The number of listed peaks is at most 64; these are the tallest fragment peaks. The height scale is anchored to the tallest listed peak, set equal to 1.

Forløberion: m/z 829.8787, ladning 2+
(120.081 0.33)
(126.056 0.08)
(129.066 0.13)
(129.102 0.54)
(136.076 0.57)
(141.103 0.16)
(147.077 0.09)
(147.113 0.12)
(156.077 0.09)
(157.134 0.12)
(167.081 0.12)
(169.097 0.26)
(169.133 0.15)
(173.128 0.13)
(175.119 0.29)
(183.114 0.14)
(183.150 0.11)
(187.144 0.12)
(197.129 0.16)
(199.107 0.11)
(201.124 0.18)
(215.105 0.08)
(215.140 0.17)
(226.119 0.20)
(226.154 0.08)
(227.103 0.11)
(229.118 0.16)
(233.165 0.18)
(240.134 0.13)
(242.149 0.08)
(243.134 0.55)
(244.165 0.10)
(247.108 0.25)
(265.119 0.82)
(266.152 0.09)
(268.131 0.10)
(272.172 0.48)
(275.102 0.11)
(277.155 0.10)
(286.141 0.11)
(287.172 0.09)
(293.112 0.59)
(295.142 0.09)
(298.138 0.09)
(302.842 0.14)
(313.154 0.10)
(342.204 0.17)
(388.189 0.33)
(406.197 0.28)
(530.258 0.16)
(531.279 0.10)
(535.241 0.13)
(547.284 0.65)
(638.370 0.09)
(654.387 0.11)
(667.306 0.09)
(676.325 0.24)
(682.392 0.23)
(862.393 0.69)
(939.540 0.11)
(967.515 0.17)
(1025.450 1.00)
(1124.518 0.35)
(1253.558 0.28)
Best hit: EYLEVYGEEPSTSR
Confidence: very high
Close rivals: none close
PTMs: none | Monoisotopic mass: 1657.7471 Da | Precursor error: -2.6 ppm | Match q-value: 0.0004 | Precursor neutral mass: 1657.743 Da | Order not shown by the fragments: E1-Y2, G7-E8, P10-S13
Fragment matches:
(120.081 0.33) "?"
(126.056 0.08) "?"
(129.066 0.13) "?"
(129.102 0.54) "?"
(136.076 0.57) "Imm-Y"
(141.103 0.16) "?"
(147.077 0.09) "?"
(147.113 0.12) "?"
(156.077 0.09) "?"
(157.134 0.12) "?"
(167.081 0.12) "?"
(169.097 0.26) "?"
(169.133 0.15) "?"
(173.128 0.13) "?"
(175.119 0.29) "y1"
(183.114 0.14) "?"
(183.150 0.11) "?"
(187.144 0.12) "?"
(197.129 0.16) "?"
(199.107 0.11) "internal EP-CO"
(201.124 0.18) "internal EV-CO"
(215.105 0.08) "?"
(215.140 0.17) "internal LE-CO"
(226.119 0.20) "?"
(226.154 0.08) "?"
(227.103 0.11) "internal EP"
(229.118 0.16) "internal EV"
(233.165 0.18) "?"
(240.134 0.13) "?"
(242.149 0.08) "?"
(243.134 0.55) "internal LE"
(244.165 0.10) "?"
(247.108 0.25) "?"
(265.119 0.82) "a2"
(266.152 0.09) "?"
(268.131 0.10) "internal PST-H2O"
(272.172 0.48) "?"
(275.102 0.11) "b2-H2O"
(277.155 0.10) "internal YL"
(286.141 0.11) "internal PST"
(287.172 0.09) "?"
(293.112 0.59) "b2"
(295.142 0.09) "?"
(298.138 0.09) "?"
(302.842 0.14) "?"
(313.154 0.10) "?"
(342.204 0.17) "internal LEV"
(388.189 0.33) "b3-H2O"
(406.197 0.28) "b3"
(530.258 0.16) "y5-NH3"
(531.279 0.10) "?"
(535.241 0.13) "b4"
(547.284 0.65) "y5"
(638.370 0.09) "?"
(654.387 0.11) "?"
(667.306 0.09) "?"
(676.325 0.24) "y6"
(682.392 0.23) "?"
(862.393 0.69) "y8"
(939.540 0.11) "?"
(967.515 0.17) "?"
(1025.450 1.00) "y9"
(1124.518 0.35) "y10"
(1253.558 0.28) "y11"

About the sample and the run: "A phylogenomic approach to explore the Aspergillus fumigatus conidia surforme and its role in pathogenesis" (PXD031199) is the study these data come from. Trypsin shaving of the conidial surface of four Aspergillus species (A. fumigatus, A. fischeri, A. oerlinghausenensis, A. lentulus) in resting and swollen (4 h germinated) conidia. The aim is to find surface proteins unique to A. fumigatus. Three biological replicates per species. Sample details: material: conidial surface peptides (trypsin shaving); medium: potato dextrose agar. Protease for the digest: trypsin. The instrument in this experiment was Q Exactive HF.